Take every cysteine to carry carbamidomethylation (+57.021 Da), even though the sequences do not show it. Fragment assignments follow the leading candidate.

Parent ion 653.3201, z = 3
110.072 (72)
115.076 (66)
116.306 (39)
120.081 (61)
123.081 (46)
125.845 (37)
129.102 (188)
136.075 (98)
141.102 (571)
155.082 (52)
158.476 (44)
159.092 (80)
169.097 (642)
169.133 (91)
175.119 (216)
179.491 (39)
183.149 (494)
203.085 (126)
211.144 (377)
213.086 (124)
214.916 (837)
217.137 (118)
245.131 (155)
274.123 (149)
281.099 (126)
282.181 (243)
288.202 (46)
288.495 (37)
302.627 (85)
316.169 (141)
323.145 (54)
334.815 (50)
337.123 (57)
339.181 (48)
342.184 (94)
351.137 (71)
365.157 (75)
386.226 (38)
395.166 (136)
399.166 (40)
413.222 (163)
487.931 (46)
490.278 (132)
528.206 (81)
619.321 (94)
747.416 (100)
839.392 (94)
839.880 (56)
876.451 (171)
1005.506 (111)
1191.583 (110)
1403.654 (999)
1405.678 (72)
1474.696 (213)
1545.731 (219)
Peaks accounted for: 175.12 [y1 +R], 288.20 [y2 +L], 490.28 [y4 +MA], 619.32 [y5 +E], 747.42 [y6 +K], 876.45 [y7 +E], 1005.51 [y8 +E], 1191.58 [y9 +W], 1403.65 [y11 +PD], 1474.70 [y12 +A], 1545.73 [y13 +A], 169.10 [b2 +AP], 282.18 [b3 +L], 413.22 [b4 +M], 141.10 [a2], 183.15 [internal-PL-CO], 203.09 [internal-MA], 211.14 [internal-PL], 213.09 [internal-PD], 217.14 [internal-LM-CO], 245.13 [internal-LM], 274.12 [internal-MAA], 316.17 [internal-LMA], 342.18 [internal-PLM], 399.17 [internal-PDW], 528.21 [internal-PDWE], 159.09 [immonium W]
Top hit: APLMAAPDWEEKEMALR
Certainty: 99%
Modifications: none; Chemical formula: C86H136N22O26S2; Calculated monoisotopic mass: 1956.9438 Da; Precursor error: -2.7 ppm; Source protein: Uncharacterized protein (LOC100827723, I1IQE0); Observed mass: 1956.938 Da; Order not fixed by the main ion series: A1-P2, P7-D8, M14-A15

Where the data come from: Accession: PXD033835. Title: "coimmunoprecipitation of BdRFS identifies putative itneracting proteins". Organism(s): Brachypodium distachyon. Recorded for this sample: material: leaf; health: healthy; extract: co-immunoprecipitation eluate, in-gel trypsin digest. The protease here was trypsin. Instrument | Q Exactive HF. Multiply charged fragments may be listed at their singly charged m/z, since the data were charge-deconvoluted.